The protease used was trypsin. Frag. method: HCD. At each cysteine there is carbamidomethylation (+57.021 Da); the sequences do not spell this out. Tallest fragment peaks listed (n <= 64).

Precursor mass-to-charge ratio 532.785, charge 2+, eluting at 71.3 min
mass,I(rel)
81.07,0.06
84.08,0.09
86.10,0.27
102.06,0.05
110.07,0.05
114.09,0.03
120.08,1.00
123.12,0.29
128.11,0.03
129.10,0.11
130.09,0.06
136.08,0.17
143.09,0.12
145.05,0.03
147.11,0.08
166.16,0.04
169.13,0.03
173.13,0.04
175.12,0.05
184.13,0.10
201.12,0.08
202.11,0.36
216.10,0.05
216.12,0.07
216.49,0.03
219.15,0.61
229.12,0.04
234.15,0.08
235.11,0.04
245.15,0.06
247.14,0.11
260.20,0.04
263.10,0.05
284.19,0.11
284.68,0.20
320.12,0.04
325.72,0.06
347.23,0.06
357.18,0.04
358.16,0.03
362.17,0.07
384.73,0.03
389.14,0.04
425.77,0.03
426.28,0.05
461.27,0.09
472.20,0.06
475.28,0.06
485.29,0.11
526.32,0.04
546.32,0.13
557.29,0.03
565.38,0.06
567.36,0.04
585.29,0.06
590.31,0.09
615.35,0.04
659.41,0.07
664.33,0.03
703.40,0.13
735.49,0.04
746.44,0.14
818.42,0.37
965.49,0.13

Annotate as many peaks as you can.
y1 = 147.11, y2 = 234.15, y3 = 347.23, y4 = 461.27, y5 = 590.31, y6 = 703.40, y7 = 818.42, y8 = 965.49, b2 = 247.14, b3 = 362.17, y1-H2O = 129.10, y1-NH3 = 130.09, a2 = 219.15, internal LS-CO = 173.13, internal LS = 201.12, internal DL = 229.12, internal FD-CO = 235.11, internal FD = 263.10, internal LEN = 357.18, internal DLE = 358.16, internal DLEN = 472.20, immonium K-NH3 = 84.08, immonium L/I = 86.10, immonium E = 102.06, immonium F = 120.08

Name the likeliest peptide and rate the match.
1) VFDLENLSK: very strong, 99%

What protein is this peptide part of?
Aspartoacylase (Aspa, Q8R3P0), residues 71 to 79.

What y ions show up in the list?
y1, y2, y3, y4, y5, y6, y7 and y8.